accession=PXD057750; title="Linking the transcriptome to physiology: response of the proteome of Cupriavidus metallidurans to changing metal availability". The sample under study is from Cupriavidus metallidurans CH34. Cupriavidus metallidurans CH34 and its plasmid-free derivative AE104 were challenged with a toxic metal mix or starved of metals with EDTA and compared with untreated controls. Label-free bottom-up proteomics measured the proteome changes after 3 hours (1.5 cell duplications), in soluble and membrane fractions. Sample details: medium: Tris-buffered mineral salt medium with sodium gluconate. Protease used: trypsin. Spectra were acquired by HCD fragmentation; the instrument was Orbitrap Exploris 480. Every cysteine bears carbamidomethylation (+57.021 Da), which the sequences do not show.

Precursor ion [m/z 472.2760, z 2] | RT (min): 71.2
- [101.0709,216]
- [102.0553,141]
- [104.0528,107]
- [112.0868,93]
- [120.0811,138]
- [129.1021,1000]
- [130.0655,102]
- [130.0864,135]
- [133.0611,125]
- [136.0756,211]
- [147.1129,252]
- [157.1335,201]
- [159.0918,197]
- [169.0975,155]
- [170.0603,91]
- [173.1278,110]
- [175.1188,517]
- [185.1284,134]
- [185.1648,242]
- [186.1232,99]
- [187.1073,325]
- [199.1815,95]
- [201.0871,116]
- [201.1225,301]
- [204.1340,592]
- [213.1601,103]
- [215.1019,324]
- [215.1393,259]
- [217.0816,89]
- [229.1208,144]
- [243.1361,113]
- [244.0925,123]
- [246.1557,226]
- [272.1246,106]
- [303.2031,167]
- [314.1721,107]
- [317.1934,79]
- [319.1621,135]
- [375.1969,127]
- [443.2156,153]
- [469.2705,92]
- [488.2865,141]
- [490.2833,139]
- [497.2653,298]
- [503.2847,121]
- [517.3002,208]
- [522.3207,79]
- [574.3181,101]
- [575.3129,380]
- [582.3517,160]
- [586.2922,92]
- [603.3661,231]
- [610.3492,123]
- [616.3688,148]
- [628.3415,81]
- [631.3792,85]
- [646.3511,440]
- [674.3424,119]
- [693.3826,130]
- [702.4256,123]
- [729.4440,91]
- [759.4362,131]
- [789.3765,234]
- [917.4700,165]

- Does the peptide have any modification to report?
  None to report.

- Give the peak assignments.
  - y1 +K, 147.1129
- y2 +G, 204.1340
- y3 +V, 303.2031
- y5 +DV, 517.3002
- y6 +V, 616.3688
- y7 +I, 729.4440
- b2 +VD, 215.1019
- y1-H2O, 129.1021
- y1-NH3, 130.0864
- y2-H2O, 186.1232
- a2, 187.1073

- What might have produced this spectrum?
  VDIVDVVGK
Estimated confidence: 99%

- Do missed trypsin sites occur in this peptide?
  Zero.

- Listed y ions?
  y1, y2, y3, y5, y6 and y7.